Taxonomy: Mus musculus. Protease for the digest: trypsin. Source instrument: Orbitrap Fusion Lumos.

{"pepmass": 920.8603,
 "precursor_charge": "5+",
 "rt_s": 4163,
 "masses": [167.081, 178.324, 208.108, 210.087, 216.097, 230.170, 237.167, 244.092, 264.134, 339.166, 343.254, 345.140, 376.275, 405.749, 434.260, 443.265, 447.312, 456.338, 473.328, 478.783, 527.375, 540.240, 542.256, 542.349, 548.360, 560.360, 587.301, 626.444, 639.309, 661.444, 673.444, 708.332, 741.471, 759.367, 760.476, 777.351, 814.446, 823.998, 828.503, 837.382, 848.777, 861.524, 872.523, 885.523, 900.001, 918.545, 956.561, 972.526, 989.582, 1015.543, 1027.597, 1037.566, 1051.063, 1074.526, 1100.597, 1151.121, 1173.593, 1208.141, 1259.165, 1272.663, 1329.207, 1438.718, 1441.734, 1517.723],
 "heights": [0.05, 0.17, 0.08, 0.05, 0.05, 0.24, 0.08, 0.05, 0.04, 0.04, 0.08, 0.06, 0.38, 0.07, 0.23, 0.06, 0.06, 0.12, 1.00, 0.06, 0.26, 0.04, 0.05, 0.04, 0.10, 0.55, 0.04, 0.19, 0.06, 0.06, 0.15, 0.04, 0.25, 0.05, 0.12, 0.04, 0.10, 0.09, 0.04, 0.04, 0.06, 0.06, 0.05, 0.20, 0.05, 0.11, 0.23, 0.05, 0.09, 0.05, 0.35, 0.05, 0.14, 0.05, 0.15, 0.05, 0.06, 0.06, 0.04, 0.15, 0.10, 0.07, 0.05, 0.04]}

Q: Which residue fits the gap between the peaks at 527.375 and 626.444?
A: Gap of 99.069 observed, consistent with residue mass 99.068 for valine (V).

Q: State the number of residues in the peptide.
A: Residues: 40.

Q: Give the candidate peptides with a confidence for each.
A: (+229.16)-LLAVDSGAAPSDDK(+229.16)GSSAVTNELC(+45.99)S(+79.97)PPGSSNVAGTSLSPK(+229.16), 0.90; else (+229.16)-LLAVDSGAAPSDDK(+229.16)GSSAVTNELC(+45.99)SPPGSS(+79.97)NVAGTSLSPK(+229.16), 0.05
The site of the modification is ambiguous.

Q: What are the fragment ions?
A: 216.097 is internal-TN | 230.170 is cleaved tag | 237.167 is y2++ | 244.092 is internal-NE | 339.166 is internal-PPGS | 343.254 is b1 | 345.140 is internal-TNE | 376.275 is y1 | 456.338 is b2 | 473.328 is y2 | 527.375 is b3 | 540.240 is internal-PPGSSN | 542.256 is internal-PGSSNV | 542.349 is y3-H2O | 560.360 is y3 | 626.444 is b4 | 673.444 is y4 | 741.471 is b5 | 760.476 is y5 | 814.446 is y15++ | 828.503 is b6 | 861.524 is y6 | 885.523 is b7 | 900.001 is b14++ | 918.545 is y7 | 956.561 is b8 | 989.582 is y8 | 1015.543 is b17++ | 1027.597 is b9 | 1051.063 is b18++ | 1100.597 is b19++ | 1151.121 is b20++ | 1208.141 is b21++ | 1272.663 is b22++ | 1329.207 is b23++ | 1441.734 is b13

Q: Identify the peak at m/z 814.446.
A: The ion observed at m/z 814.446 is y15++. It represents the last 15 residues (PPGSSNVAGTSLSPK), charge 2+.